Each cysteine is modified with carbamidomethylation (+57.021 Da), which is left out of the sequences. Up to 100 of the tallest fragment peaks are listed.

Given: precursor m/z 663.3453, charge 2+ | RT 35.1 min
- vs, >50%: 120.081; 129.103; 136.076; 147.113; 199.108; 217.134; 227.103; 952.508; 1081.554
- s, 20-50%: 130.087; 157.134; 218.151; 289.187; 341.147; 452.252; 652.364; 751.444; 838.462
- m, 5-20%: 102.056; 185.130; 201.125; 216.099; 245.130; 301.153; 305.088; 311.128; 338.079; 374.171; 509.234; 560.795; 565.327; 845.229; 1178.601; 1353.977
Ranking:
  FPENSVSLYAAK [very strong]
Modified residues: none
Matched intensity: 87%
Protein match: 40S ribosomal protein S3 (SMACR_01921, A0A8S8ZF38)
Protein positions: 82-93
Organism: Sordaria macrospora
Order not fixed by the main ion series: none
Assigned peaks: {"147.113": "y1+", "218.151": "y2+", "289.187": "y3+", "452.252": "y4+", "565.327": "y5+", "652.364": "y6+", "751.444": "y7+", "838.462": "y8+", "952.508": "y9+", "1081.554": "y10+", "1178.601": "y11+", "245.130": "b2+", "374.171": "b3+", "129.103": "y1-H2O+", "130.087": "y1-NH3+", "201.125": "y2-NH3+", "217.134": "a2+", "199.108": "int(PE-CO)", "227.103": "int(PE)", "301.153": "int(NSV)", "341.147": "int(PEN)", "102.056": "imm E", "120.081": "imm F", "136.076": "imm Y"}

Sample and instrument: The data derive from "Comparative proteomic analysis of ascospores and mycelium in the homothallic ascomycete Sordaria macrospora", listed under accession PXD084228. Taxon: Sordaria macrospora. Experimental condition: genotype: wild type; medium: SWG medium. Proteolysis: trypsin. MS2 spectra: HCD, acquired on Q Exactive HF.